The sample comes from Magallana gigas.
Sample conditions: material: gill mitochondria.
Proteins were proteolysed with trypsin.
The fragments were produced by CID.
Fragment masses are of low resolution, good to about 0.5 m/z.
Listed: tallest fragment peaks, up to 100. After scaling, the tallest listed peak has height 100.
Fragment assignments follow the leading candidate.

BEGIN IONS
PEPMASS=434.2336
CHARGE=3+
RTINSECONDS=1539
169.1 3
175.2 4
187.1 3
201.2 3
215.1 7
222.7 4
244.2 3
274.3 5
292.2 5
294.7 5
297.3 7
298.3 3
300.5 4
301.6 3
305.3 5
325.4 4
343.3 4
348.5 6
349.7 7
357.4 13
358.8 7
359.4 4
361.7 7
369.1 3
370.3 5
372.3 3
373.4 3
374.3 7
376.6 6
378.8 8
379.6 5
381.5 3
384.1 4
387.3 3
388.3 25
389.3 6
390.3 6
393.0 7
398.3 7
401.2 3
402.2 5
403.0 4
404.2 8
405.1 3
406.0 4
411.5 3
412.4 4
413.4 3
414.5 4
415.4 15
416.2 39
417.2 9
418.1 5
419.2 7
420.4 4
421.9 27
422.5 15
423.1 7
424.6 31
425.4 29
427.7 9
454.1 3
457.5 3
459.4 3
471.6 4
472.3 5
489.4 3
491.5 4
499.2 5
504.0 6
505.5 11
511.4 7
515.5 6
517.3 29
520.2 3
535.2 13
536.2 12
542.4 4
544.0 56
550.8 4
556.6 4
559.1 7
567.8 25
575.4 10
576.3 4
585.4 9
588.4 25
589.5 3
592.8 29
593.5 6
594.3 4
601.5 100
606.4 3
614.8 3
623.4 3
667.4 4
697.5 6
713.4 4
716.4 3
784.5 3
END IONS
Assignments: 175.2 [y1 +R]; 274.3 [y2 +V]; 388.3 [y3 +N]; 517.3 [y4 +E]; 588.4 [y5 +A]; 716.4 [y6 +Q]; 544.0 [y9++ +KLE]; 601.5 [y10++ +D]; 215.1 [b2 +VD]; 343.3 [b3 +K]; 585.4 [b5 +LE]; 713.4 [b6 +Q]; 357.4 [b6++]; 784.5 [b7 +A]; 505.5 [b9-H2O++]; 389.3 [y3 isotope]; 589.5 [y5 isotope]
Candidates: {"VDKLEQAENVR": "firm, 99%"}
Modified residues: none
Chemical formula: C54H93N17O20
Mass error: +0.5 ppm
Intensity explained: 35%
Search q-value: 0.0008
Neutral mass: 1299.679 Da
Stretches of unproven order: L4-E5